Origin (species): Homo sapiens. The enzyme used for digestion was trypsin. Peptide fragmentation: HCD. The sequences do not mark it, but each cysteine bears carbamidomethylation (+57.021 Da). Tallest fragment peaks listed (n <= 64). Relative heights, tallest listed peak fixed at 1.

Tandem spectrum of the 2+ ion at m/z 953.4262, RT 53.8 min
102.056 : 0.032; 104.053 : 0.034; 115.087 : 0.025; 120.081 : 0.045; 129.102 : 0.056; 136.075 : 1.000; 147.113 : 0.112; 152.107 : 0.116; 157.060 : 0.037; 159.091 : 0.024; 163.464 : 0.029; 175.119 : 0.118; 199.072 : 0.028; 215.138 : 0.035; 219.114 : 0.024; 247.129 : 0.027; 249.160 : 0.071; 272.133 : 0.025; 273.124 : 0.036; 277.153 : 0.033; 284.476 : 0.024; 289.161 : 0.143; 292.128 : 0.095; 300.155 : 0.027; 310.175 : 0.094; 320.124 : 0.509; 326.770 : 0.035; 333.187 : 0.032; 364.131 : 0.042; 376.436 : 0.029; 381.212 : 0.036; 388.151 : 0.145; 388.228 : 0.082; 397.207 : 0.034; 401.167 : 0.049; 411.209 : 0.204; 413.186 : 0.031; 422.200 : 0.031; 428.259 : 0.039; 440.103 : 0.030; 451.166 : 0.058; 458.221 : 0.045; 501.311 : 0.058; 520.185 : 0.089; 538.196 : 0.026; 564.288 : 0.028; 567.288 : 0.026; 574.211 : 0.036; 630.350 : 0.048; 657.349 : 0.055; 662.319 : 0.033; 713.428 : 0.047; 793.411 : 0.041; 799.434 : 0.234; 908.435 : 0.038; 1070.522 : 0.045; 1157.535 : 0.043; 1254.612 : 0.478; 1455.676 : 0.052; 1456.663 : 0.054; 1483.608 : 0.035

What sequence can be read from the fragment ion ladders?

Precursor m/z 953.4262 at 2+ works out to 1904.838 Da neutral mass.

y fragments, read from the C-terminus, starting with one water and one proton (19.018):
y1 175.119: +156.101 = R
y2 289.161: +114.042 = N
y3 388.228: +99.067 = V
y4 501.311: +113.083 = L/I
y5 630.350: +129.039 = E
y6 793.411: +163.061 = Y
y8 1070.522: +277.111 = perhaps N + Y (order unknown)
y10 1254.612: +184.090 = perhaps P + S (order unknown)
y12 1455.676: +201.064 = perhaps N + S (order unknown)
The last y ion falls 450.17 short of MH+, which corresponds to a gap, left open

The b-ion series, read from the N-terminus, with a start of 1.007 (one proton):
b1 157.060: +156.053 = N with the terminal +42.01
b2 320.124: +163.064 = Y
b3 451.166: +131.042 = M
b4 538.196: +87.030 = S

Joining the ladders at b 538.196 and y 1254.612: 114.04 = N

The steps fix (+42.01)-NYMSN[184.090][277.111]YELVNR, where a mass stands for residues that they leave open. L is written for L/I.

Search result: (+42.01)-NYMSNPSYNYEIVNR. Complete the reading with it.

184.090: PS, 184.085 by calculation
277.111: YN, 277.106 by calculation
The peptide's calculated mass is 1904.836 Da.

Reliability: 0.99
Explained peaks: 175.12 y(1) +R, 289.16 y(2) +N, 388.23 y(3) +V, 501.31 y(4) +I, 630.35 y(5) +E, 793.41 y(6) +Y, 1070.52 y(8) +YN, 1254.61 y(10) +PS, 1455.68 y(12) +SN, 157.06 b(1) +(+42.01)-N, 320.12 b(2) +Y, 451.17 b(3) +M, 538.20 b(4) +S, 272.13 y(2)-NH3, 520.19 b(4)-H2O, 292.13 a(2), 102.06 imm. E, 104.05 imm. M, 136.08 imm. Y